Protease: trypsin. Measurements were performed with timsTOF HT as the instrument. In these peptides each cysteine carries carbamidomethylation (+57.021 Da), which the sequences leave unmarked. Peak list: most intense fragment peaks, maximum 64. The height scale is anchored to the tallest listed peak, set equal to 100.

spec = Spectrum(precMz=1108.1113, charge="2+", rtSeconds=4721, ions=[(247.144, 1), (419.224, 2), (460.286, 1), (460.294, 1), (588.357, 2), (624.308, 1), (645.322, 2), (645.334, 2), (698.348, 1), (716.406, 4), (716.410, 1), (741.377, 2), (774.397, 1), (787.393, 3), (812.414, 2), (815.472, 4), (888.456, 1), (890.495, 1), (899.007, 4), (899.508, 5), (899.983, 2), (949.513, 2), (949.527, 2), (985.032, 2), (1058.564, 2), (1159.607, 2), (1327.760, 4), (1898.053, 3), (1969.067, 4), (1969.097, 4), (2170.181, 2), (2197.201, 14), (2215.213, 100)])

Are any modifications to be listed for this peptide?
Negative.

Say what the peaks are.
247.14,b2
419.22,b4
460.29,y4
588.36,y6
645.32,b6
698.35,b7-H2O
716.41,y7
787.39,b8
815.47,y8
888.46,b9
890.50,y18-NH3++
899.01,y18++
899.51,y18++ isotope
949.53,y19++
985.03,y20++
1058.56,b11
1159.61,b12
1327.76,y13
1898.05,y19
1969.07,y20
2215.21,precursor

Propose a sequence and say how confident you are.
FVATPEAATGLTLQVQGATLAR (0.99)

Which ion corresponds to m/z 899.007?
The peak at m/z 899.007 is the ion y18++, which here means the last 18 residues (PEAATGLTLQVQGATLAR), charge 2+.

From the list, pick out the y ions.
y4, y6, y7, y8, y13, y18, y19 and y20.